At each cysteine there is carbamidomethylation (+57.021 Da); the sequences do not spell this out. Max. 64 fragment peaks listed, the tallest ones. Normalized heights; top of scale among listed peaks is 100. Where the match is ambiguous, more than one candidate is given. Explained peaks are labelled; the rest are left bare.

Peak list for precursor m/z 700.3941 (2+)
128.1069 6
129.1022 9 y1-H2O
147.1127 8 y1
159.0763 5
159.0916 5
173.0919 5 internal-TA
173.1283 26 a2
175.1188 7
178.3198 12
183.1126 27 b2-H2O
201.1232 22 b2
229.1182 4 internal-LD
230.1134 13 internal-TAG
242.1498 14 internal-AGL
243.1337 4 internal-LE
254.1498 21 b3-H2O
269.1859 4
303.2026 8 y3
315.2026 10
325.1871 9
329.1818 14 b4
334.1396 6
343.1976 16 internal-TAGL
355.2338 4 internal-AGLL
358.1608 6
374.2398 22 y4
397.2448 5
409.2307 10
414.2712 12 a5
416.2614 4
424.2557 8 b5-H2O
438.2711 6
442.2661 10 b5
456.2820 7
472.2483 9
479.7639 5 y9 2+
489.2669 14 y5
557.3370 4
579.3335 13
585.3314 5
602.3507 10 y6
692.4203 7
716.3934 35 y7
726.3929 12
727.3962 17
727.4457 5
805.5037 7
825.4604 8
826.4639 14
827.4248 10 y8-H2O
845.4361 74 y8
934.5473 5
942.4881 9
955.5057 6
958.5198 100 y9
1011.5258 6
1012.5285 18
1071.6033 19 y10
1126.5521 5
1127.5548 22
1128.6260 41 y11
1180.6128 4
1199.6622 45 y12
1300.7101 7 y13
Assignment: VTAGLLENLDAGVK, 99%
Modifications: none
Monoisotopic mass: 1398.7718 Da
Cleavages seen: 12 of 13
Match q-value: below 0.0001
Stretches of unproven order: G12-V13
Likely also present: ASLDGEVFYLQR/2 at m/z 699.36, with b2 159.08, y1 175.12, y3 416.26, y5 726.39, y6 825.46, y8 1011.53, y9 1126.55

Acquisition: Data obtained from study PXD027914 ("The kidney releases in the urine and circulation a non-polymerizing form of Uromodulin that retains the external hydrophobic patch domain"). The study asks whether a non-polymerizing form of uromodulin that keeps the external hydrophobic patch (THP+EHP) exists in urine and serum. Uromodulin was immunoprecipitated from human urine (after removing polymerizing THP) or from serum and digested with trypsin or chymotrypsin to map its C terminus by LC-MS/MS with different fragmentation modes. Sample conditions: organism: Homo sapiens; method: Orbitrap Fusion Lumos, trypsin digest, EThcD. Proteins were proteolysed with trypsin. Fragmentation mode: HCD.